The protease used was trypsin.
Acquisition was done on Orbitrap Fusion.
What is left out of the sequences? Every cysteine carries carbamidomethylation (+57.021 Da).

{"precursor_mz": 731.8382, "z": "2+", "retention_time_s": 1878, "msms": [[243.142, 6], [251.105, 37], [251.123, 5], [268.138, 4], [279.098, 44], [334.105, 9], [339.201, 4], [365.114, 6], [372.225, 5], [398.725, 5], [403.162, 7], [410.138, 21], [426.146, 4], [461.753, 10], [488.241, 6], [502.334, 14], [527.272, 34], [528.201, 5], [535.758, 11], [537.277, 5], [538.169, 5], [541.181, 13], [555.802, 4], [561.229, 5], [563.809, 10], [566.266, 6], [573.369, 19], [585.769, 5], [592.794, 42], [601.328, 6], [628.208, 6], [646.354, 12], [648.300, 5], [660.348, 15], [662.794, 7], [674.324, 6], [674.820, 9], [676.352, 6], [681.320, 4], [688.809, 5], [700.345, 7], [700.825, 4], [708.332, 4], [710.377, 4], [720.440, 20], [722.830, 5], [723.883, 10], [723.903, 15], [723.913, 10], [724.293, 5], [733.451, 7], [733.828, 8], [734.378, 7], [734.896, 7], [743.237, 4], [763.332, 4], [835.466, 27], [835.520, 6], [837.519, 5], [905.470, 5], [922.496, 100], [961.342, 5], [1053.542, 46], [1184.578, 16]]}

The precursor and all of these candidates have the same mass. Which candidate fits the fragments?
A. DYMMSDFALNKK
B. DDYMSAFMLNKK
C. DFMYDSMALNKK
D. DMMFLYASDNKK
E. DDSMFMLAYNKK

A fits best.

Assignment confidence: very high
Interpreted peaks: 251.11 -> a2, 279.10 -> b2, 334.11 -> int(MSD), 372.23 -> y3-NH3, 410.14 -> b3, 461.75 -> y8++, 502.33 -> y4, 527.27 -> y9++, 541.18 -> b4, 573.37 -> y5, 592.79 -> y10++, 628.21 -> b5, 674.32 -> y11++, 720.44 -> y6, 722.83 -> precursor-H2O++, 743.24 -> b6, 835.47 -> y7, 905.47 -> y8-NH3, 922.50 -> y8, 961.34 -> b8, 1053.54 -> y9, 1184.58 -> y10